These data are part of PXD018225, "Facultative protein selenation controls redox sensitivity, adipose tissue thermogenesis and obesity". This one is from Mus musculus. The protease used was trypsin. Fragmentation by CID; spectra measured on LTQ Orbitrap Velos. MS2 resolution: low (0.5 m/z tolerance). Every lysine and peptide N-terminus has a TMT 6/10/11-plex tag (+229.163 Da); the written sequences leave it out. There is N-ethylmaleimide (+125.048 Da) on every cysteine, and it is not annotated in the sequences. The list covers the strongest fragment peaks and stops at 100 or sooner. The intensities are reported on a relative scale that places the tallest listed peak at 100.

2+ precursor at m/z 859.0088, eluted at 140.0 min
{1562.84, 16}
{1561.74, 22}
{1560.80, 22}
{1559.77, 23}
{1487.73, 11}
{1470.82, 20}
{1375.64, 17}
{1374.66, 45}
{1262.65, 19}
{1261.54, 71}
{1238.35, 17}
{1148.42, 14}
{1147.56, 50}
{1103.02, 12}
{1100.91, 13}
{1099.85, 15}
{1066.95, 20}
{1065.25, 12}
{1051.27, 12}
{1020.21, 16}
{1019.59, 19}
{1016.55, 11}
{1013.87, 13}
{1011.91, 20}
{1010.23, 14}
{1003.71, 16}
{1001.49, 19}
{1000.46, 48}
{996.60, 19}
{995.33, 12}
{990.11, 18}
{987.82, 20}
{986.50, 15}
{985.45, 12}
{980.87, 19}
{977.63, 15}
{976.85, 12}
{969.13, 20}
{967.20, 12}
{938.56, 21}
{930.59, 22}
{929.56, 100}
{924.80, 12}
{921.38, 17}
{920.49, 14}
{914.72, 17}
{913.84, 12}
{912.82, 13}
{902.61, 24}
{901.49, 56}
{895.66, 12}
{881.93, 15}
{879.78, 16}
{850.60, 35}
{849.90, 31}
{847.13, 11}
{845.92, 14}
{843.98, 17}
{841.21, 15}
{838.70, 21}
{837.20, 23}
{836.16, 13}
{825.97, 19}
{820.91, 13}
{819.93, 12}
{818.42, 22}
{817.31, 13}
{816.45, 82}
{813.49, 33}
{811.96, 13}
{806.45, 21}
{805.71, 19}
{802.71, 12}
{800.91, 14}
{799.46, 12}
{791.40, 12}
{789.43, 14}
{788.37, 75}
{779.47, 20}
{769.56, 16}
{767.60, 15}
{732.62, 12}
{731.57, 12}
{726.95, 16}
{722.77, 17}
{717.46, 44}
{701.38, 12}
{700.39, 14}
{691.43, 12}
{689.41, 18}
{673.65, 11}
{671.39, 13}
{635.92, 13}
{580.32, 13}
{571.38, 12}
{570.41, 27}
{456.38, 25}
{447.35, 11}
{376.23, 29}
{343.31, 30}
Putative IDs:
* LLNFVLPNMTLGR 99%
Modifications: only the fixed ones | Calculated mass: 1715.9959 Da | Bonds covered: 7 of 12 | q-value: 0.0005 | Stretches of unproven order: N8-R13
Interpreted peaks:
| m/z | ion |
|---|---|
| 343.31 | b1 |
| 456.38 | b2 |
| 570.41 | b3 |
| 571.38 | b3 13C |
| 689.41 | a4 |
| 691.43 | y6 |
| 700.39 | b4-NH3 |
| 717.46 | b4 |
| 788.37 | y7 |
| 789.43 | y7 13C |
| 799.46 | b5-NH3 |
| 816.45 | b5 |
| 817.31 | b5 13C |
| 849.90 | precursor-H2O 2+ |
| 901.49 | y8 |
| 902.61 | y8 13C |
| 929.56 | b6 |
| 930.59 | b6 13C |
| 1000.46 | y9 |
| 1001.49 | y9 13C |
| 1147.56 | y10 |
| 1148.42 | y10 13C |
| 1261.54 | y11 |
| 1262.65 | y11 13C |
| 1374.66 | y12 |
| 1375.64 | y12 13C |